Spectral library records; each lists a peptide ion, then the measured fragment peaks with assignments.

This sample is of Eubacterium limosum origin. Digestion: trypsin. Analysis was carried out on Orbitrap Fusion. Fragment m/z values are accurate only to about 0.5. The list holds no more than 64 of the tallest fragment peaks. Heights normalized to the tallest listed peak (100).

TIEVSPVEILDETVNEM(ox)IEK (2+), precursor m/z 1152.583
439.53	6	?
779.38	7	y6
878.74	8	y7
888.02	12	y15++
904.58	7	?
926.03	8	?
964.93	6	?
968.64	15	b9
973.10	8	?
979.46	7	y8
980.41	7	?
1018.51	6	?
1046.16	17	?
1054.60	10	?
1062.84	6	?
1066.25	7	?
1071.17	9	?
1090.83	7	?
1096.52	7	?
1099.31	7	?
1103.71	11	?
1109.45	13	?
1115.46	13	?
1117.34	7	?
1118.52	11	?
1121.08	13	?
1122.24	7	?
1124.50	10	?
1125.68	10	?
1126.91	100	?
1127.63	11	?
1129.36	9	?
1130.23	10	?
1130.98	10	?
1133.97	7	?
1135.02	13	?
1136.11	6	?
1144.07	7	?
1190.56	8	?
1196.75	10	b11
1223.66	21	y10
1233.02	11	?
1258.47	6	?
1286.59	8	?
1293.84	7	?
1307.83	10	b12-H2O
1326.11	12	?
1327.04	7	?
1336.84	40	y11
1337.88	11	y11 13C
1342.04	10	?
1348.11	9	?
1449.90	11	y12
1450.67	8	?
1481.14	8	?
1491.38	7	?
1577.95	7	?
1578.91	7	y13
1768.85	6	b16
1774.83	13	y15
1776.02	16	y15 13C
1776.77	15	?
1861.95	13	y16
1863.11	14	y16 13C
Confidence: secure, 99%